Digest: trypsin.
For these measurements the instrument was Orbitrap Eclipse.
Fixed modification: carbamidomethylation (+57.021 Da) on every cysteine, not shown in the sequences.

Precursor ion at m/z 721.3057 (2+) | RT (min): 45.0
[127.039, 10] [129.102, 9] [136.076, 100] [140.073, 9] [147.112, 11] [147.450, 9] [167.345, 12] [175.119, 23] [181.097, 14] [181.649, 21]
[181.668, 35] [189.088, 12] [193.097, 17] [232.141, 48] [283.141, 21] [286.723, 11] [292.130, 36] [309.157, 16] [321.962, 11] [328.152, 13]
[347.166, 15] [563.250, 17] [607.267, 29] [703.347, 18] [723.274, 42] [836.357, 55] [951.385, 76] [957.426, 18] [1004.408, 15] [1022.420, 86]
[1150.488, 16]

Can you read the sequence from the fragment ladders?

The precursor appears at m/z 721.3057 with charge 2+; its neutral mass is 1440.597 Da.

y ladder from the C-terminus, baseline water + proton = 19.018:
y1 175.119: +156.101 = R
y2 232.141: +57.022 = G
y3 347.166: +115.025 = D
y5 563.250: +216.084 = possibly D + T, or E + S (order not shown)
y6 723.274: +160.024 = C(+57.02)
y7 836.357: +113.083 = L/I
y8 951.385: +115.028 = D
y9 1022.420: +71.035 = A
y10 1150.488: +128.068 = Q
From: last y ion; to: whole peptide (MH+); difference: 291.12 = possibly Q + Y (order not shown)

Sequence with mass gaps: [291.12]QADLC[216.084]DGR. L is written for L/I.

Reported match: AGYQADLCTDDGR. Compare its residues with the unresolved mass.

- AGY: calculated 291.122, observed 291.12
- TD: calculated 216.075, observed 216.084
Whole peptide: calculated 1440.594 Da, measured 1440.597.

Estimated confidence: 99%
Fragment annotation: 136.076: immonium Y, 175.119: y1, 232.141: y2, 292.130: b3, 347.166: y3, 563.250: y5, 723.274: y6, 836.357: y7, 951.385: y8, 1004.408: y9-H2O, 1022.420: y9, 1150.488: y10